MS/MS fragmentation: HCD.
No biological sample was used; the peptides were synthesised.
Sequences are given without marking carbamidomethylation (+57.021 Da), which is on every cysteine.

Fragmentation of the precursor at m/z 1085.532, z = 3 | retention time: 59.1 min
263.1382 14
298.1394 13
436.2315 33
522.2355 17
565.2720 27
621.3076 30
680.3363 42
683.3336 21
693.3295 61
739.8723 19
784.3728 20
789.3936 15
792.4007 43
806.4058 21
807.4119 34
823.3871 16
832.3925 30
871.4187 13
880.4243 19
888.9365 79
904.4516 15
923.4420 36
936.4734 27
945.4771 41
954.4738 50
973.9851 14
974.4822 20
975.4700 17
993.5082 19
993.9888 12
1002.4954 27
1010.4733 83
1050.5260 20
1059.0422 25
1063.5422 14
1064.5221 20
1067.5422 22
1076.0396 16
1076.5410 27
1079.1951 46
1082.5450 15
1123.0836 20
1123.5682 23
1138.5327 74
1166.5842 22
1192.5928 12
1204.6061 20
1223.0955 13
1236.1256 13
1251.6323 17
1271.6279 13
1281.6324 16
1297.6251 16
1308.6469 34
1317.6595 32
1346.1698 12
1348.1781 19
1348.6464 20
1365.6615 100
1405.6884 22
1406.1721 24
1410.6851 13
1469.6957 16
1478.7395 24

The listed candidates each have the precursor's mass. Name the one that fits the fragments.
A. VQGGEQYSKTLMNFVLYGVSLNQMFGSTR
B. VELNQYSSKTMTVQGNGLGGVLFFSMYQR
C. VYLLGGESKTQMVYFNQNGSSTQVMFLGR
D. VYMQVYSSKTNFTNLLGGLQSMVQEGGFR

VYMQVYSSKTNFTNLLGGLQSMVQEGGFR, listed as D. Looking at matched b and y ions, we get 0 for A, 2 for B, 2 for C and 29 for D.

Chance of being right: 90%
Identified fragments:
263.1382: b2
436.2315: y4
522.2355: b4
565.2720: y5
621.3076: b5
683.3336: y13^2+
693.3295: y6
739.8723: y14^2+
784.3728: b6
792.4007: y7
823.3871: b14-H2O^2+
832.3925: b14^2+
880.4243: b15-NH3^2+
888.9365: b15^2+
923.4420: y8
936.4734: b16-H2O^2+
945.4771: b16^2+
973.9851: b17^2+
974.4822: b17^2+ isotope
993.5082: b18-H2O^2+
993.9888: b18-NH3^2+
1002.4954: b18^2+
1010.4733: y9
1050.5260: b19-NH3^2+
1059.0422: b19^2+
1076.0396: y20-H2O^2+
1076.5410: y20-NH3^2+
1123.0836: b20^2+
1138.5327: y10
1166.5842: b21^2+
1192.5928: y22^2+
1223.0955: b22-H2O^2+
1236.1256: y23^2+
1251.6323: y11
1281.6324: b23^2+
1308.6469: y12
1317.6595: y24^2+
1348.6464: y13-NH3
1365.6615: y13
1478.7395: y14